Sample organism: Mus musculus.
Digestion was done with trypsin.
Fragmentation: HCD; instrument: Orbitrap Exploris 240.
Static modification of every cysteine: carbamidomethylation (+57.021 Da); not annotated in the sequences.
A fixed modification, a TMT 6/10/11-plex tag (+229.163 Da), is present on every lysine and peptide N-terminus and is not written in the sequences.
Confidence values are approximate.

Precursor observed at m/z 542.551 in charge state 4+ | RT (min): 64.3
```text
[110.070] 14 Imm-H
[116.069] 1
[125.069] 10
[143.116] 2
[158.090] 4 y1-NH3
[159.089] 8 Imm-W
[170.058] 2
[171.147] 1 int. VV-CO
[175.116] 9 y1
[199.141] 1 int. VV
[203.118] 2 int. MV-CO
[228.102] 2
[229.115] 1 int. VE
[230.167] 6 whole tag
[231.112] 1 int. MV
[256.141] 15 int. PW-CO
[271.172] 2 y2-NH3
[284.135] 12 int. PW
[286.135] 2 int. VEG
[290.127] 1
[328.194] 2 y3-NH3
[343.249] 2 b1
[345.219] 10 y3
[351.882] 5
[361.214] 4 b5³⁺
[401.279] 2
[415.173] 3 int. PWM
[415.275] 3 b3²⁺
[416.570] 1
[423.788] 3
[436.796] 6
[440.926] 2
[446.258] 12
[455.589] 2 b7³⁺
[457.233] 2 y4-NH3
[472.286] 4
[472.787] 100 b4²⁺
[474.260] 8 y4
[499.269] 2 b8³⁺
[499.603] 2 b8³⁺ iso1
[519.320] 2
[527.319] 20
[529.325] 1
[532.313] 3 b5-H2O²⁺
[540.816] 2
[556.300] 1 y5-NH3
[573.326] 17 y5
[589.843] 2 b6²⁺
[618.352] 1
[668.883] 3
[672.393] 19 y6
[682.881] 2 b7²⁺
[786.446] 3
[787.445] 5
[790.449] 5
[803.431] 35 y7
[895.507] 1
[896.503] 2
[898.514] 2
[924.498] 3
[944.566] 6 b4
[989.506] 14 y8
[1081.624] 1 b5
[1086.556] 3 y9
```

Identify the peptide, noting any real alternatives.
LKEDHPWMVVEGIR, probability 0.99

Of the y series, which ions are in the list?
y1, y3, y4, y5, y6, y7, y8 and y9.

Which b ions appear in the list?
b1, b3, b4, b5, b6, b7 and b8.

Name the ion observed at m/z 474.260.
m/z 474.260 corresponds to y4, i.e. the last 4 residues (EGIR), charge 1+.